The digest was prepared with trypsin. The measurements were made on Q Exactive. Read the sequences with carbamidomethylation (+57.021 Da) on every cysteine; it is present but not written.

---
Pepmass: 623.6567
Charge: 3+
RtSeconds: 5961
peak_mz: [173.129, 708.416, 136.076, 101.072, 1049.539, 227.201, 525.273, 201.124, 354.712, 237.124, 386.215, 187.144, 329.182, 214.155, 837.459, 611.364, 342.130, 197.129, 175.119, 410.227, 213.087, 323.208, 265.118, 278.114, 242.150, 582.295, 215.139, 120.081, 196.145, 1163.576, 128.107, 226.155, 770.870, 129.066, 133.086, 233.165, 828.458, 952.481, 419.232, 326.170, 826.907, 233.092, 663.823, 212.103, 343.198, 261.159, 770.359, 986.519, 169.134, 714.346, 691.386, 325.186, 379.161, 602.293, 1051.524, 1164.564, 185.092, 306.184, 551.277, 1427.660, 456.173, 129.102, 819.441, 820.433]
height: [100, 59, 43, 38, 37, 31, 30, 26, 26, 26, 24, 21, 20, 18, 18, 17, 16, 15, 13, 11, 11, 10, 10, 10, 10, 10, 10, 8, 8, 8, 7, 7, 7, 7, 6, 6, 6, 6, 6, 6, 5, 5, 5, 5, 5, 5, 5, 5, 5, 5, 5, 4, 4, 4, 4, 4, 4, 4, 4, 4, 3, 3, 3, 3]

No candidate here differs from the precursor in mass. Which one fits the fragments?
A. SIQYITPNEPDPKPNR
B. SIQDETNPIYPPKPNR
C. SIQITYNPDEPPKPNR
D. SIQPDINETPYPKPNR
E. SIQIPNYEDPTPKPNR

Candidate C. b and y ions matched to peaks: 9 for A, 8 for B, 17 for C, 6 for D and 7 for E.

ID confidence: 0.99
Marked peaks: 175.119: y1, 386.215: y3, 611.364: y5, 306.184: y5²⁺, 708.416: y6, 354.712: y6²⁺, 837.459: y7, 419.232: y7²⁺, 952.481: y8, 1049.539: y9, 525.273: y9²⁺, 1163.576: y10, 582.295: y10²⁺, 663.823: y11²⁺, 714.346: y12²⁺, 201.124: b2, 329.182: b3, 691.386: y6-NH3, 819.441: y7-H2O, 410.227: y7-H2O²⁺, 173.129: a2, 185.092: internal-PD-CO, 187.144: internal-IT-CO, 197.129: internal-IT-H2O, 212.103: internal-NP, 213.087: internal-PD, 214.155: internal-IQ-CO, 215.139: internal-IT, 226.155: internal-PK, 237.124: internal-TY-CO, 242.150: internal-IQ, 265.118: internal-TY, 278.114: internal-YN, 323.208: internal-PPK, 325.186: internal-QIT-H2O, 342.130: internal-PDE, 343.198: internal-QIT, 379.161: internal-TYN, 456.173: internal-NPDE, 101.072: imm. Q, 136.076: imm. Y